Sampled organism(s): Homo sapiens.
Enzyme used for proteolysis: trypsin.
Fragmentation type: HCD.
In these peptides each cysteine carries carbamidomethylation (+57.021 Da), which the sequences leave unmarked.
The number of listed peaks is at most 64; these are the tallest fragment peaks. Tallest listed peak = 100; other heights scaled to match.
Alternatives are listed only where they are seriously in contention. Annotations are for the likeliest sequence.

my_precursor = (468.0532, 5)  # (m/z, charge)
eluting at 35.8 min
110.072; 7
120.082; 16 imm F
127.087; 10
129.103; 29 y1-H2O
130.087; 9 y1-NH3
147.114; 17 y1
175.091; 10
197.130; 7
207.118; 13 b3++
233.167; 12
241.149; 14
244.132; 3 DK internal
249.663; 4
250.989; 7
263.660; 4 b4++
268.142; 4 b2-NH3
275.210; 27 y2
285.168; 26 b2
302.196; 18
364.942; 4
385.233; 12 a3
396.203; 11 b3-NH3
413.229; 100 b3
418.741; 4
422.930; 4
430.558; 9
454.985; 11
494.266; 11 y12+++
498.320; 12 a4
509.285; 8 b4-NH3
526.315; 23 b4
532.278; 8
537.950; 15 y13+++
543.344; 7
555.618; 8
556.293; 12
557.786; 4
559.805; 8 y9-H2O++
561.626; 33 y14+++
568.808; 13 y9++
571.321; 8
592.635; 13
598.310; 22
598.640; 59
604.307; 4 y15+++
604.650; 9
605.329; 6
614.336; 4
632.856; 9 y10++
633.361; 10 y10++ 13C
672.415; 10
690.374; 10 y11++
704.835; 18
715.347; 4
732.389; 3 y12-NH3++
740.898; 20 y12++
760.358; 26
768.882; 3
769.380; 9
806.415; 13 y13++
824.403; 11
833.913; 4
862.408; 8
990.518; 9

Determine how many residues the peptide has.
19 amino acid residues.

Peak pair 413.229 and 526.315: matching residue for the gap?
The gap comes to 113.086. The residue that fits is leucine or isoleucine (L/I), residue mass 113.084.

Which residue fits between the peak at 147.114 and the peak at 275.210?
The match is lysine (K): gap 128.096, residue mass 128.095.

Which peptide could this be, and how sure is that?
RQQLQAMTDKFSNLREDKK - 0.99

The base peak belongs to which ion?
m/z 413.229 = b3; the first 3 residues (RQQ), charge 1+.

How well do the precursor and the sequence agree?
The deviation from the calculated m/z of 468.0486 is +9.8 ppm.